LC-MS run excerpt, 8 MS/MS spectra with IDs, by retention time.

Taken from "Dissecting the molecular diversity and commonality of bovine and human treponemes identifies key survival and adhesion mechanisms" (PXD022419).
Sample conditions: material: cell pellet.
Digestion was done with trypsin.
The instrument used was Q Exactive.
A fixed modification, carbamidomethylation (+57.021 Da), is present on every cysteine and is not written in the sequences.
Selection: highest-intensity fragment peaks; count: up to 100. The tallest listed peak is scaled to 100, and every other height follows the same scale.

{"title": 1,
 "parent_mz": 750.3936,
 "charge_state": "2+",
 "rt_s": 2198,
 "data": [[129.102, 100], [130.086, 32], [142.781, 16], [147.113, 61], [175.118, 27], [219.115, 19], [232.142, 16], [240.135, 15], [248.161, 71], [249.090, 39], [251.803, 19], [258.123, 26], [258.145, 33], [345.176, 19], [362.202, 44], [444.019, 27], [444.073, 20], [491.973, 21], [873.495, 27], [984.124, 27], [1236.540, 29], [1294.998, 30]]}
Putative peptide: M(+15.99)TSYKELGLVNTK, probability 0.90
Matched peaks:
y1-H2O 129.102
y1-NH3 130.086
y1 147.113
internal KE-H2O 240.135
y2 248.161
b2 249.090
internal KE 258.145
y3-NH3 345.176
y3 362.202
y8 873.495

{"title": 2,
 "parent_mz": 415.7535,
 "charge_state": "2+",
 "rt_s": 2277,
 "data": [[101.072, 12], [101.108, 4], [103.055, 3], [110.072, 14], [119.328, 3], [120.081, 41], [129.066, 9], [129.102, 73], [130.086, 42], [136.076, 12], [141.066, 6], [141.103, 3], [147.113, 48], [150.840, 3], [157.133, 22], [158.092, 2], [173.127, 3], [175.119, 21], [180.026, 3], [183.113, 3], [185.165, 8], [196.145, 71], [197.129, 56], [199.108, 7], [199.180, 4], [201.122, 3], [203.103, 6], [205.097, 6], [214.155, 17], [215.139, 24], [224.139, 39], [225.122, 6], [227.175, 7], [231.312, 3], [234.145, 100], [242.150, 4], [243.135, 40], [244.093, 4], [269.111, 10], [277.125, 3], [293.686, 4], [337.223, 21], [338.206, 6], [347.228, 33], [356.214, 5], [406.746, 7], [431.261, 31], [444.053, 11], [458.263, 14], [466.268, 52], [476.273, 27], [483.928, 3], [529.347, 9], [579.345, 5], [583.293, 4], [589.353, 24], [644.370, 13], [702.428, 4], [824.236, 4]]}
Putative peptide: QLLEISK, probability 0.99
Matched peaks:
a1 101.072
immonium K 101.108
y1-H2O 129.102
y1-NH3 130.086
y1 147.113
internal IS-CO 173.127
internal IS-H2O 183.113
internal LL-CO 199.180
internal IS 201.122
a2 214.155
internal LE-CO 215.139
b2-H2O 224.139
b2-NH3 225.122
internal LL 227.175
y2 234.145
b2 242.150
internal LE 243.135
b3-H2O 337.223
b3-NH3 338.206
y3 347.228
p-H2O²⁺ 406.746
y4-H2O 458.263
b4-H2O 466.268
y4 476.273
b5-H2O 579.345
y5 589.353

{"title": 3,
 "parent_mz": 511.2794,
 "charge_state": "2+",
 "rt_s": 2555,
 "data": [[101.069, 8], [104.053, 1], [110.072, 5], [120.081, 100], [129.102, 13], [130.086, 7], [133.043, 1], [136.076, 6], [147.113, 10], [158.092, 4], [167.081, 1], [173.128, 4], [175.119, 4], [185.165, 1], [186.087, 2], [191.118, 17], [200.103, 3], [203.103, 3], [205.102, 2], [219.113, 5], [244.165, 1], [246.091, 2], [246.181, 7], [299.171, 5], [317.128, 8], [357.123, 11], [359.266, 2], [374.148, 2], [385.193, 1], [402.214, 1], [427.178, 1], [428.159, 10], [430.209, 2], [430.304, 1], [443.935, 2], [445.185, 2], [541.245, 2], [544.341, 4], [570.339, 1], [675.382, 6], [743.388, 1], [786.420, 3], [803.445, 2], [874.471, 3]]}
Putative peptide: FAQMNALVK, probability 0.99
Matched peaks:
immonium M 104.053
immonium F 120.081
y1-H2O 129.102
y1-NH3 130.086
y1 147.113
internal NA-CO 158.092
internal NA 186.087
a2 191.118
internal AQ 200.103
b2 219.113
internal MN 246.091
y2 246.181
internal NAL 299.171
internal MNA 317.128
y3 359.266
internal QMN 374.148
internal MNAL 430.209
y4 430.304
internal AQMN 445.185
y5 544.341
y6 675.382
y7-NH3 786.420
y7 803.445

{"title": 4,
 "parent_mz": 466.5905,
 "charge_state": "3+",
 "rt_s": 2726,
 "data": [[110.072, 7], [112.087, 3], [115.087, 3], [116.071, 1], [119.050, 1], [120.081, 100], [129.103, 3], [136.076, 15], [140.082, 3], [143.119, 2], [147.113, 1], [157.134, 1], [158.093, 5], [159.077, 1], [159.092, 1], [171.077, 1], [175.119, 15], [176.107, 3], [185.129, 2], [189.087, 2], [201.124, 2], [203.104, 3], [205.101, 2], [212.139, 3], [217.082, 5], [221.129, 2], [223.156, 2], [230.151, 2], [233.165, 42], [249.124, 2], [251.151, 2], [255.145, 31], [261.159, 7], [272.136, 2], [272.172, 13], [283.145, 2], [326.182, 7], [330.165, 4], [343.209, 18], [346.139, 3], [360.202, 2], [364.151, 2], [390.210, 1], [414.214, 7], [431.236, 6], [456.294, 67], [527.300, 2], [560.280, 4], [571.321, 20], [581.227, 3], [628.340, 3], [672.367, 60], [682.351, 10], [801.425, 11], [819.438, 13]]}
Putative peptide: YIHLPLTEAANR, probability 0.99
Matched peaks:
immonium H 110.072
immonium R-NH3 112.087
immonium Y 136.076
y1-NH3 158.093
y1 175.119
b4-H2O²⁺ 255.145
y2-NH3 272.136
y3 360.202
b3 414.214
y4 431.236
b4 527.300
y5 560.280
Likely co-fragmented peptide: LFTDIAPR (2+), giving b2 261.159, y2 272.172, y3 343.209, y4 456.294, y5 571.321, y6 672.367, y7 819.438

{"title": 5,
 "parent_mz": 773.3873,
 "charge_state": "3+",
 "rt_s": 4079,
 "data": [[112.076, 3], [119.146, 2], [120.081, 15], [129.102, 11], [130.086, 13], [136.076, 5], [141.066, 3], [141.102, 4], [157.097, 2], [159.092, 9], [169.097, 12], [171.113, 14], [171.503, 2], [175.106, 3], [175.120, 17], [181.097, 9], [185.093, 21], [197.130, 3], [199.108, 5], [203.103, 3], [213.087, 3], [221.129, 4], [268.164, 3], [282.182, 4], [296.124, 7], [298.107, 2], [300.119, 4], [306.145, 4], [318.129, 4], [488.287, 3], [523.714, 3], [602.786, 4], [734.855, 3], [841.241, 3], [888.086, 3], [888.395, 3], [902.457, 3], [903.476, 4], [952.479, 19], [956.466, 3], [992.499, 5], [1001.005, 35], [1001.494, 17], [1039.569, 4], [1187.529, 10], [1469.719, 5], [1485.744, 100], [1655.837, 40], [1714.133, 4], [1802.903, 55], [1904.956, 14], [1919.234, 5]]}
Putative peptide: TTDPTFGLPAIWISEENRDR, probability 0.90
Matched peaks:
immonium F 120.081
internal PA-CO 141.102
immonium W 159.092
internal PA 169.097
internal GL 171.113
a2 175.106
y1 175.120
internal PT-H2O 181.097
b2-H2O 185.093
internal PT 199.108
b2 203.103
internal DP 213.087
internal GLP 268.164
internal LPA 282.182
b3-H2O 300.119
internal TFG 306.145
b3 318.129
y9²⁺ 602.786
y12-NH3²⁺ 734.855
y7-NH3 888.395
y16²⁺ 952.479
y17-NH3²⁺ 992.499
y17²⁺ 1001.005
b10 1001.494
y9-NH3 1187.529
y12 1485.744
y14 1655.837
y15 1802.903

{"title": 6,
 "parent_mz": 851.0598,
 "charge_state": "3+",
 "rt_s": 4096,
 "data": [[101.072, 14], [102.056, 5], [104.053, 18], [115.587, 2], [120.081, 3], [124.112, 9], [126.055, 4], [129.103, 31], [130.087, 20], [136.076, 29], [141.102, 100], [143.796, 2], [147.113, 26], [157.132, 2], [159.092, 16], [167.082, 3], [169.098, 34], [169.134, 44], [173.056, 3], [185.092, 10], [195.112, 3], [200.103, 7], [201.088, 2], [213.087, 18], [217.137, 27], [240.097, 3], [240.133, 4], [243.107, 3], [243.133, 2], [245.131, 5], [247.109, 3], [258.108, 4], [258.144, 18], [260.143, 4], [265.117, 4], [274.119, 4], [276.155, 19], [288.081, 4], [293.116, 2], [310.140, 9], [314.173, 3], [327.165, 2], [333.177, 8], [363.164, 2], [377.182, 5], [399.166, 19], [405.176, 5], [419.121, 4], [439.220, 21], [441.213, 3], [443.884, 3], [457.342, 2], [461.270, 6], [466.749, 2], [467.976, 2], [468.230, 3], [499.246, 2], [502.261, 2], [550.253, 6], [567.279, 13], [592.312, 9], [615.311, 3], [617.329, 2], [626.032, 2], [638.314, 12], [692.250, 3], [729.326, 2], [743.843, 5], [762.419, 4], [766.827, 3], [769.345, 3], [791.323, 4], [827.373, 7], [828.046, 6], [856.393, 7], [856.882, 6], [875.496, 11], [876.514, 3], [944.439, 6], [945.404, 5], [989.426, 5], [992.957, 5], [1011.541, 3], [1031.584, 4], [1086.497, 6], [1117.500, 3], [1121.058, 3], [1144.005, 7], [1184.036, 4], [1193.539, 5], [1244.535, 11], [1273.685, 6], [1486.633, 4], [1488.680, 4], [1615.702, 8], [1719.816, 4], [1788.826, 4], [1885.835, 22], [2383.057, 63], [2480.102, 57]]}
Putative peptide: APPDWVSMERNEIEQMAQYEK, probability 0.90
Matched peaks:
immonium Q 101.072
immonium E 102.056
immonium M 104.053
y1-H2O 129.103
y1-NH3 130.087
immonium Y 136.076
a2 141.102
y1 147.113
immonium W 159.092
b2 169.098
internal PD-CO 185.092
internal PP 195.112
internal AQ 200.103
internal PD 213.087
internal EQ-H2O 240.097
internal EI 243.133
internal EQ 258.108
y2-H2O 258.144
y2 276.155
internal PPD 310.140
b4-H2O 363.164
internal PDW 399.166
y3 439.220
y4-NH3 550.253
y4 567.279
y5 638.314
y6 769.345
b17²⁺ 992.957
y15 1885.835
y19 2383.057
y20 2480.102

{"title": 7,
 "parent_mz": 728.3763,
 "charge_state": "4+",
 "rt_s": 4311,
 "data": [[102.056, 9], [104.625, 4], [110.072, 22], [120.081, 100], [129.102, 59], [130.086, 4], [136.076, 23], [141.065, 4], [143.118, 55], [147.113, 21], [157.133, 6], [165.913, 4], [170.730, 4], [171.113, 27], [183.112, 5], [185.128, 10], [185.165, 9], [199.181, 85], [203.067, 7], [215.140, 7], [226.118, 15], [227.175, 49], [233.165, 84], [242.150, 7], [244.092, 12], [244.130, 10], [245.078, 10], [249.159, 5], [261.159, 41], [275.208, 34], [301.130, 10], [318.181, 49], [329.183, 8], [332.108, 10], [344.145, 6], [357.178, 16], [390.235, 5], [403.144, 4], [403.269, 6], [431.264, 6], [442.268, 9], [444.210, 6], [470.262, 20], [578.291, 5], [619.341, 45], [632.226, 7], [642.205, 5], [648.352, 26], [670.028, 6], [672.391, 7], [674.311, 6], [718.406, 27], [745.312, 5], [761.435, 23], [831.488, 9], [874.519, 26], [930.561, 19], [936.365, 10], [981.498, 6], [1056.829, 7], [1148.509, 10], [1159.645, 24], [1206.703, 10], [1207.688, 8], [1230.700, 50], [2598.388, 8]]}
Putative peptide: LFGIASDEVLEDDYHYIVIVGTADKK, probability 0.90
Matched peaks:
immonium E 102.056
immonium H 110.072
immonium F 120.081
y1-H2O 129.102
y1-NH3 130.086
immonium Y 136.076
internal GI-CO 143.118
y1 147.113
internal IA-CO 157.133
internal GI 171.113
internal IA 185.128
internal SD 203.067
a2 233.165
internal GIA 242.150
internal DK 244.130
internal DE 245.078
b2 261.159
y2 275.208
internal YH 301.130
b3 318.181
internal GIAS 329.183
internal SDE 332.108
internal DEV 344.145
y3 390.235
internal ASDE 403.144
a4 403.269
b4 431.264
y6 619.341
y12²⁺ 672.391
y7 718.406
y8 831.488
y9 930.561
y17-NH3²⁺ 981.498
y11 1206.703
Likely co-fragmented peptide: ILAGDIIISLDSVK (2+), giving b2 227.175, b5 470.262, y6 648.352, y7 761.435, y8 874.519, y12 1230.700

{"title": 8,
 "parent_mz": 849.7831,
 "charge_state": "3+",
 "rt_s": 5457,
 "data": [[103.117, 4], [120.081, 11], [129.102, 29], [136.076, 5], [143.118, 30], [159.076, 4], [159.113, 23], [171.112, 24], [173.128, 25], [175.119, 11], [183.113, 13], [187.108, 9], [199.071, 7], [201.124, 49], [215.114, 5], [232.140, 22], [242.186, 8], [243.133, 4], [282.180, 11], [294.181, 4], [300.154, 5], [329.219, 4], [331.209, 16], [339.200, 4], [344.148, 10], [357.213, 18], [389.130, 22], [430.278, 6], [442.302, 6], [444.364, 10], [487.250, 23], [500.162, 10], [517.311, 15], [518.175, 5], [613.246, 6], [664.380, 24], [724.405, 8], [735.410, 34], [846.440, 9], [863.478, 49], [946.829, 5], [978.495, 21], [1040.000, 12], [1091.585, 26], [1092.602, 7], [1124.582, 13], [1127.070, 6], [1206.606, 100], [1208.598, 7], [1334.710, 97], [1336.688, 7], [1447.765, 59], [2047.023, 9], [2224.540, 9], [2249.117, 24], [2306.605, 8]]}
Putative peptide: LSVGIESADDIIKDLDQAFSVVGR, probability 0.99
Matched peaks:
immonium F 120.081
internal GI-CO 143.118
internal SA 159.076
internal SV-CO 159.113
internal GI 171.112
a2 173.128
y1 175.119
b2-H2O 183.113
internal SV 187.108
b2 201.124
y2-NH3 215.114
y2 232.140
internal IK 242.186
internal IE 243.133
b3-H2O 282.180
internal GIE 300.154
a4 329.219
y3 331.209
b4-H2O 339.200
internal DDI 344.148
b4 357.213
internal SADD 389.130
y4 430.278
y5 517.311
y6 664.380
y13²⁺ 724.405
y7 735.410
y8-NH3 846.440
y8 863.478
y9 978.495
y10 1091.585
y21²⁺ 1124.582
y11 1206.606
y12 1334.710
y13 1447.765